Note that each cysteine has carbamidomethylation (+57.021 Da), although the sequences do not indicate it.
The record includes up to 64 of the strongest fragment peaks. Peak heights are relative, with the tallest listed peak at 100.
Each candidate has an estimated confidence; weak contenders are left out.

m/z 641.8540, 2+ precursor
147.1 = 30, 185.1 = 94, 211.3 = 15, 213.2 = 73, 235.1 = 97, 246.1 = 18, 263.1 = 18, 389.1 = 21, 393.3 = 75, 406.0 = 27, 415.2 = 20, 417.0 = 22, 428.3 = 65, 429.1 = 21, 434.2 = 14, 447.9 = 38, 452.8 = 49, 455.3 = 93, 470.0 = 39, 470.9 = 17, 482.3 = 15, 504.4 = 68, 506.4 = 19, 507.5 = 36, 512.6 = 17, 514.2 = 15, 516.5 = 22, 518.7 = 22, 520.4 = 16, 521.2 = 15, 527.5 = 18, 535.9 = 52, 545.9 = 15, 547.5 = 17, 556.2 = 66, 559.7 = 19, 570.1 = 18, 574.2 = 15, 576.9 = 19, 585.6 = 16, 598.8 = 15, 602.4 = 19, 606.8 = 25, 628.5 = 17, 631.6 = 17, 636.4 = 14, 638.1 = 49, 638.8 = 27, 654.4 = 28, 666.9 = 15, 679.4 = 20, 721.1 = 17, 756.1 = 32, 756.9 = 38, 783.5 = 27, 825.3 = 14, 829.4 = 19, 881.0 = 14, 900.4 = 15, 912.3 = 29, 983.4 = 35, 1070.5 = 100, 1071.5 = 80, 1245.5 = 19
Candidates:
1. LVSAEEALSHVK - 0.99
Modifications: none; Molecular formula: C56H95N15O19; Theoretical neutral mass: 1281.6929 Da; Share of listed intensity explained: 33%; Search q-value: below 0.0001; Species: Filifactor alocis
Peak identities:
147.1 = 30 "y1+", 185.1 = 94 "a2+", 211.3 = 15 "?", 213.2 = 73 "b2+", 235.1 = 97 "?", 246.1 = 18 "y2+", 263.1 = 18 "?", 389.1 = 21 "?", 393.3 = 75 "?", 406.0 = 27 "?", 415.2 = 20 "?", 417.0 = 22 "?", 428.3 = 65 "?", 429.1 = 21 "?", 434.2 = 14 "?", 447.9 = 38 "?", 452.8 = 49 "?", 455.3 = 93 "?", 470.0 = 39 "y4+", 470.9 = 17 "?", 482.3 = 15 "b5-H2O+", 504.4 = 68 "?", 506.4 = 19 "?", 507.5 = 36 "?", 512.6 = 17 "?", 514.2 = 15 "?", 516.5 = 22 "?", 518.7 = 22 "?", 520.4 = 16 "?", 521.2 = 15 "?", 527.5 = 18 "?", 535.9 = 52 "y10++", 545.9 = 15 "?", 547.5 = 17 "?", 556.2 = 66 "?", 559.7 = 19 "?", 570.1 = 18 "?", 574.2 = 15 "?", 576.9 = 19 "?", 585.6 = 16 "y11++", 598.8 = 15 "?", 602.4 = 19 "?", 606.8 = 25 "?", 628.5 = 17 "?", 631.6 = 17 "?", 636.4 = 14 "y6-H2O+", 638.1 = 49 "?", 638.8 = 27 "?", 654.4 = 28 "y6+", 666.9 = 15 "?", 679.4 = 20 "?", 721.1 = 17 "?", 756.1 = 32 "?", 756.9 = 38 "?", 783.5 = 27 "y7+", 825.3 = 14 "?", 829.4 = 19 "?", 881.0 = 14 "?", 900.4 = 15 "b9+", 912.3 = 29 "y8+", 983.4 = 35 "y9+", 1070.5 = 100 "y10+", 1071.5 = 80 "y10+ M+1", 1245.5 = 19 "?"

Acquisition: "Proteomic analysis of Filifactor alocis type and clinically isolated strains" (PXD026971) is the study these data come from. The sample was obtained from Filifactor alocis. The sample: material: cells; medium: fastidious anaerobe agar; time: 3 days; extract: tryptic digest (PreOmics iST). The peptides come from proteins digested with trypsin. Instrument and fragmentation method: Orbitrap Fusion, HCD. The fragment scans are low resolution (about ±0.5 m/z).